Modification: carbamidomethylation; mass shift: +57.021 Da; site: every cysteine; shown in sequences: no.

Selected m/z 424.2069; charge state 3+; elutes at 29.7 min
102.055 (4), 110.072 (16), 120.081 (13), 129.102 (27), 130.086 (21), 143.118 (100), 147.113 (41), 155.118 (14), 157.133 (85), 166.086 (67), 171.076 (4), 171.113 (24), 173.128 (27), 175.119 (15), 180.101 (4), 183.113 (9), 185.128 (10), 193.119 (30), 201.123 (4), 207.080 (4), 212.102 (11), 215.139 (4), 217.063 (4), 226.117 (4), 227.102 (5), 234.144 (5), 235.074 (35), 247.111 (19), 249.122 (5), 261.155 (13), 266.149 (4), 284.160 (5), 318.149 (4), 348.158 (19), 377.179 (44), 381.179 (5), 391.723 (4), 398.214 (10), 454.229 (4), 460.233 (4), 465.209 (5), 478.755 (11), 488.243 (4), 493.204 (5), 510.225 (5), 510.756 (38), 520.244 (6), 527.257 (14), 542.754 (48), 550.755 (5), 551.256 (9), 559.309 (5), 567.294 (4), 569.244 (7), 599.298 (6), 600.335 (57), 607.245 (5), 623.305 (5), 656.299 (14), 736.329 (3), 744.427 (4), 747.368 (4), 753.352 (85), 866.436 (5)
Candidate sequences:
1) AVM(ox)SLPEEHNK 0.99
Calculated monoisotopic mass: 1269.6023 Da
Precursor error: -2.7 ppm
Intensity explained: 43%
Backbone bonds with an ion: 9 of 10
Source protein: Lipopolysaccharide-binding protein (LBP, P18428)
Location: 265-275
Observed mass: 1269.599 Da
Interpreted peaks: 147.11 (y1), 261.16 (y2), 398.21 (y3), 527.26 (y4), 656.30 (y5), 753.35 (y6), 377.18 (y6++), 866.44 (y7), 550.76 (y9++), 171.11 (b2), 318.15 (b3), 129.10 (y1-H2O), 130.09 (y1-NH3), 510.23 (y4-NH3), 736.33 (y6-NH3), 143.12 (a2), 348.16 (internal M(ox)SL), 493.20 (internal PEEH), 607.25 (internal PEEHN), 102.06 (immonium E), 110.07 (immonium H)

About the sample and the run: The sample originates from Homo sapiens. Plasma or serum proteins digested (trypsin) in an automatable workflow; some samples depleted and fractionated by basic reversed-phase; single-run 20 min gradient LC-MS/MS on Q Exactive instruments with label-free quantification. Conditions of this sample: extract: depleted plasma, basic reversed-phase peptide fraction; fraction: 8. The fragmentation method was HCD.